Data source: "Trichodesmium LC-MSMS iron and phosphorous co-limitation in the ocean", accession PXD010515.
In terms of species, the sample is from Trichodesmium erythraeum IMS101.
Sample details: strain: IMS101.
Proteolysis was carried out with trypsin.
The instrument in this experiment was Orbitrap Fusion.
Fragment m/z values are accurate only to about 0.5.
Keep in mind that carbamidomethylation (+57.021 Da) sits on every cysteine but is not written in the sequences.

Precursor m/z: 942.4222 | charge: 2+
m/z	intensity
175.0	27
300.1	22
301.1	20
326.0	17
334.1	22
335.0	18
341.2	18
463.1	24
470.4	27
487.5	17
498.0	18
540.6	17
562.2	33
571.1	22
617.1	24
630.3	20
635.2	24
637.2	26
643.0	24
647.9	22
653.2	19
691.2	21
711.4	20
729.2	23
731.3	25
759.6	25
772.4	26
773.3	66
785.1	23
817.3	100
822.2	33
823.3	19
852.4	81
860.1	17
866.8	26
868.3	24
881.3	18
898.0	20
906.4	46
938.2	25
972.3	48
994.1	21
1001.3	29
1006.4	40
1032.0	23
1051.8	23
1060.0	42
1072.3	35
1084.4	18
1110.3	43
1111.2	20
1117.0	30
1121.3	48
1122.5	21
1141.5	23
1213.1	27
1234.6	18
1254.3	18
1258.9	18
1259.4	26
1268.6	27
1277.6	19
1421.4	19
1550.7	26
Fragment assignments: 175.0 y1; 822.2 y6; 1006.4 y8; 1121.3 y9; 1421.4 y11; 711.4 y11 2+; 1550.7 y12; 334.1 b2; 463.1 b3; 860.1 b6-H2O or y13-H2O 2+; 823.3 y6 13C; 1122.5 y9 13C
Ranked matches:
- FWEYHDALFEQQDR, probability 90%
PTMs: none | Calculated mass: 1882.8275 Da | Intensity explained: 18% | Taxon: Trichodesmium erythraeum | Precursor neutral mass: 1882.830 Da